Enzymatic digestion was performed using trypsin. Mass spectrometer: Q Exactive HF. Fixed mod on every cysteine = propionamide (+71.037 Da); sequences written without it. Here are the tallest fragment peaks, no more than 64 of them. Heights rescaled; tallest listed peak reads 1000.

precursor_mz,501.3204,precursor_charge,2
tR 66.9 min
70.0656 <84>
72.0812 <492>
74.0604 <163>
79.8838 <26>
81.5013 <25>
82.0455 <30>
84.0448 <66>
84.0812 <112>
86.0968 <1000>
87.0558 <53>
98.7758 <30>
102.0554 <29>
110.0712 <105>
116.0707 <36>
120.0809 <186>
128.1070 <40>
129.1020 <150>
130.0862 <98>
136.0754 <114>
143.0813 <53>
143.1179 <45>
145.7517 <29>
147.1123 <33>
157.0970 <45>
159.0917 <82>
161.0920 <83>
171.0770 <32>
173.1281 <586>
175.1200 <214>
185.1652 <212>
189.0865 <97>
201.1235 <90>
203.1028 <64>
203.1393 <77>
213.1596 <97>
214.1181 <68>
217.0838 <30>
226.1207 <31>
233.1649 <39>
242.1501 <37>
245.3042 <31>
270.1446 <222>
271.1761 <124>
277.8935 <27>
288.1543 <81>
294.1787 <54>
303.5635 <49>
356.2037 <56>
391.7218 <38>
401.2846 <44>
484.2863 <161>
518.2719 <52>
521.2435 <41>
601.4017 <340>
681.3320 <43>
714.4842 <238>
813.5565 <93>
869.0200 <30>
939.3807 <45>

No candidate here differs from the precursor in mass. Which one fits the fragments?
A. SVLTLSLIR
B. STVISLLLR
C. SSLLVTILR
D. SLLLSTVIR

B; STVISLLLR.

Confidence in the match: 95%
Ions assigned: 175.1200 is y1, 401.2846 is y3, 601.4017 is y5, 714.4842 is y6, 813.5565 is y7, 189.0865 is b2, 288.1543 is b3, 271.1761 is y2-NH3, 171.0770 is b2-H2O, 270.1446 is b3-H2O, 161.0920 is a2, 173.1281 is internal TV-CO, 185.1652 is internal VI-CO, 201.1235 is internal TV, 213.1596 is internal VI, 72.0812 is Imm-V, 74.0604 is Imm-T, 86.0968 is Imm-L/I